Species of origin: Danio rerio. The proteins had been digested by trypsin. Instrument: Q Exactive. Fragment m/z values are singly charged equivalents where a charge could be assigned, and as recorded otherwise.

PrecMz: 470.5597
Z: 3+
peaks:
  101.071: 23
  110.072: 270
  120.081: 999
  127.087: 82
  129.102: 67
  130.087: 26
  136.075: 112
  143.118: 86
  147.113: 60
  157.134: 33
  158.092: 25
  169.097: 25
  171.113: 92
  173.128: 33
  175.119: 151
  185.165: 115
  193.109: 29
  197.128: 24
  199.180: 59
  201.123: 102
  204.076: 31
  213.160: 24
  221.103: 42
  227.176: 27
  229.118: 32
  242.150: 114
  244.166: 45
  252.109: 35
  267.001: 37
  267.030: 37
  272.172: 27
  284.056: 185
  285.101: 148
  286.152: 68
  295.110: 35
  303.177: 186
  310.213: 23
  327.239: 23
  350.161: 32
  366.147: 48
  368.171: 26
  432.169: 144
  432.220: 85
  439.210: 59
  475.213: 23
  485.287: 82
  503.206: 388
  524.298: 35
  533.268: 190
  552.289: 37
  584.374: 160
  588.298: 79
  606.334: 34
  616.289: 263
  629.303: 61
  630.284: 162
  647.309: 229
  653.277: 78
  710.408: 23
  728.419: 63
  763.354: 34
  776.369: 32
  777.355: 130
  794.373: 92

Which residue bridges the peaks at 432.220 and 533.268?
With a residue mass of 101.048, threonine (T) matches the gap of 101.048.

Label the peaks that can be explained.
| m/z | ion |
|---|---|
| 175.12 | y1 +R |
| 303.18 | y2 +Q |
| 432.22 | y3 +E |
| 533.27 | y4 +T |
| 647.31 | y5 +N |
| 794.37 | y6 +F |
| 285.10 | b2 +HM[Oxidation] |
| 432.17 | b3 +F |
| 503.21 | b4 +A |
| 252.11 | b4++ |
| 616.29 | b5 +I |
| 763.35 | b6 +F |
| 439.21 | b7++ +N |
| 158.09 | y1-NH3 |
| 286.15 | y2-NH3 |
| 629.30 | y5-H2O |
| 630.28 | y5-NH3 |
| 776.37 | y6-H2O |
| 777.36 | y6-NH3 |
| 221.10 | b2-CH4SO |
| 368.17 | b3-CH4SO |
| 552.29 | b5-CH4SO |
| 475.21 | a4 |
| 588.30 | a5 |
| 295.11 | int. M[Oxidation]F |
| 366.15 | int. M[Oxidation]FA |
| 101.07 | immonium Q |
| 110.07 | immonium H |
| 120.08 | immonium F |

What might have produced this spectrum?
  HM[Oxidation]FAIFNTEQR: 0.99

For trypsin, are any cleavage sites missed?
No site was missed.